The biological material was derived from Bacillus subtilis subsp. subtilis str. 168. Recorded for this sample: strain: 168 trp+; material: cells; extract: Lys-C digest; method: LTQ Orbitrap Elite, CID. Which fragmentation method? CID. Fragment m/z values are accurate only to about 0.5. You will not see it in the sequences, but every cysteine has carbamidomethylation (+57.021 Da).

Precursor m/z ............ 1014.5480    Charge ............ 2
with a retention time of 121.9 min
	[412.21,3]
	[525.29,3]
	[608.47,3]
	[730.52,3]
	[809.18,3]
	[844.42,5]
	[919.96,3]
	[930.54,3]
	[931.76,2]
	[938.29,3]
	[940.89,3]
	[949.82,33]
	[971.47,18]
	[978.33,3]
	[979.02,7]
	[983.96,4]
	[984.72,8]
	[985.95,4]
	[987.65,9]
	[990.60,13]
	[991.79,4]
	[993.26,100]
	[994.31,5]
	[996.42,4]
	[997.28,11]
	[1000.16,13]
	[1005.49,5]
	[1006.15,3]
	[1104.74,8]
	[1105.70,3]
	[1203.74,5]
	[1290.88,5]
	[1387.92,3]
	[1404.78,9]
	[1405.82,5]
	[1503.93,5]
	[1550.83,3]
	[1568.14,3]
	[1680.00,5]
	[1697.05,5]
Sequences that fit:
1. (+43.01)-SPIALVNSVNPYRIEGQK | 85%
Elemental formula: C89H146N26O28
Precursor mass error: +0.7 ppm
Matched intensity: 35%
Residues whose order the peaks leave open: P2-A4, P11-Y12, R13-I14, G16-K18
Annotation: 949.82 [y17 2+], 990.60 [y8], 1404.78 [y12], 1104.74 [y9], 1405.82 [y12 13C], 1290.88 [y11], 1503.93 [y13], 1203.74 [y10], 1680.00 [b15-NH3], 1697.05 [b15], 991.79 [y8 13C], 1387.92 [y12-NH3], 809.18 [y14 2+], 1105.70 [y9 13C], 412.21 [b4], 525.29 [b5], 730.52 [y6], 1568.14 [b14]